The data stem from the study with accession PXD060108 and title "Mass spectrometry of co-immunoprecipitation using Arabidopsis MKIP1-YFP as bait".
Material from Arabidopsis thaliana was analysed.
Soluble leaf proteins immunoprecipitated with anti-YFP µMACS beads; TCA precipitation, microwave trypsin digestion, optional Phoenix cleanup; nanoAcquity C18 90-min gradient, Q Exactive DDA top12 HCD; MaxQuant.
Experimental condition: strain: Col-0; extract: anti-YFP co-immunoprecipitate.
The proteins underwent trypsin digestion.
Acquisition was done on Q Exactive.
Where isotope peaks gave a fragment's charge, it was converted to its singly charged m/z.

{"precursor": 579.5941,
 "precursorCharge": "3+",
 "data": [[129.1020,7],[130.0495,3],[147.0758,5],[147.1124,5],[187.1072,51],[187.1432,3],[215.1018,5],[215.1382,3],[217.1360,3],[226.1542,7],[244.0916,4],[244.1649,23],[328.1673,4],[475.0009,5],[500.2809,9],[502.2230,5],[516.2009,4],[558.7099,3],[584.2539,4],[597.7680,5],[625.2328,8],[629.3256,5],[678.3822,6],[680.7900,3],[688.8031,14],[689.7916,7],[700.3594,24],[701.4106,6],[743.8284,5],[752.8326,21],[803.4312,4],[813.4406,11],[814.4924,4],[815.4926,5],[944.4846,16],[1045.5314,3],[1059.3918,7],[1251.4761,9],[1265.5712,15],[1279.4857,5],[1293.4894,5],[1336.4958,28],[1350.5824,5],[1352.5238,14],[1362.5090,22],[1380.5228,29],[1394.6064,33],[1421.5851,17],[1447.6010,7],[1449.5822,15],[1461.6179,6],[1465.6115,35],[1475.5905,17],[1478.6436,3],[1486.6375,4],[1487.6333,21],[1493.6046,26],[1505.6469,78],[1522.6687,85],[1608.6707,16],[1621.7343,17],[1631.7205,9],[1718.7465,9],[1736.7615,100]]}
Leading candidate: DVQEASVYEGYTLPK with a calcium ion in place of two protons (+37.947 Da); the site is not settled (highly likely)
Measured neutral mass: 1735.760 Da
Annotated peaks: 129.1020 [y1-H2O], 147.1124 [y1], 187.1072 [a2], 187.1432 [int. TL-CO], 215.1018 [b2], 215.1382 [int. TL], 226.1542 [y2-H2O], 244.1649 [y2], 597.7680 [y10++], 678.3822 [y6], 688.8031 [y12-H2O++], 752.8326 [y13-H2O++], 1059.3918 [b9], 1251.4761 [a11], 1265.5712 [y11], 1279.4857 [b11], 1352.5238 [a12], 1362.5090 [b12-H2O], 1380.5228 [b12], 1394.6064 [y12], 1465.6115 [a13], 1475.5905 [b13-H2O], 1493.6046 [b13], 1505.6469 [y13-NH3], 1522.6687 [y13], 1621.7343 [y14], 1736.7615 [precursor]